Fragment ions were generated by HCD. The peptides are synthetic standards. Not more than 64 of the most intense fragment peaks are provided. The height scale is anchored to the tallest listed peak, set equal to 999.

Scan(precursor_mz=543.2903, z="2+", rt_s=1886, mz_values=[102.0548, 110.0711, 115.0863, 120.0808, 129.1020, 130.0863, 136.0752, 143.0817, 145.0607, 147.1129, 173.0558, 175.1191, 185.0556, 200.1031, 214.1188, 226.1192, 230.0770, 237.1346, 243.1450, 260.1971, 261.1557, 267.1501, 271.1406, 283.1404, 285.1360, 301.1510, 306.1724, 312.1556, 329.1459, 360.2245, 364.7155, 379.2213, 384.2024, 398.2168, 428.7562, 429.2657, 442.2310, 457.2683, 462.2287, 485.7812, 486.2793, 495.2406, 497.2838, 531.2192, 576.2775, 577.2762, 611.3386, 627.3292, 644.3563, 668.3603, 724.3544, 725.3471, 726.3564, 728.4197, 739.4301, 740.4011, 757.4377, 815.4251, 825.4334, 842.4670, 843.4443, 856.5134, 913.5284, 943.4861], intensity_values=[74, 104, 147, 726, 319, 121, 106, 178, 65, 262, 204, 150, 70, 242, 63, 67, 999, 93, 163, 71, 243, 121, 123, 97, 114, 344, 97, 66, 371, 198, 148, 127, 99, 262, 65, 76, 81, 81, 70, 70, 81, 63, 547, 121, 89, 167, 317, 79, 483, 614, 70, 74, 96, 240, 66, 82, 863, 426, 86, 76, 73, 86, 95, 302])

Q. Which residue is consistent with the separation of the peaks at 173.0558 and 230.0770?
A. Observed 57.0212, residue mass 57.0215, matched to glycine (G).

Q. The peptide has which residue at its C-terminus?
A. K = lysine.

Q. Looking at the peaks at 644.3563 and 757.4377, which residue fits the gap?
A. A residue mass of 113.0841, that of leucine or isoleucine (L/I), matches the observed gap of 113.0814.

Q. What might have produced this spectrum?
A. DGGVLFHVNK
Reliability: confident, 99%

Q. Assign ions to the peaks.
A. 110.0711: immonium H | 120.0808: immonium F | 129.1020: y1-H2O | 130.0863: y1-NH3 | 145.0607: a2 | 147.1129: y1 | 173.0558: b2 | 214.1188: int. VN | 230.0770: b3 | 237.1346: int. HV | 243.1450: y2-H2O | 261.1557: y2 | 285.1360: int. FH | 301.1510: a4 | 329.1459: b4 | 360.2245: y3 | 379.2213: y6(2+) | 384.2024: int. FHV | 398.2168: int. LFH | 428.7562: y7(2+) | 442.2310: b5 | 457.2683: y8(2+) | 485.7812: y9(2+) | 486.2793: y9(2+) iso1 | 497.2838: y4 | 627.3292: y5-NH3 | 644.3563: y5 | 726.3564: b7 | 740.4011: y6-NH3 | 757.4377: y6 | 825.4334: b8 | 856.5134: y7 | 913.5284: y8

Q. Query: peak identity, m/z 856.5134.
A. The peak at m/z 856.5134 is assigned to y7, which represents the last 7 residues (VLFHVNK), charge 1+.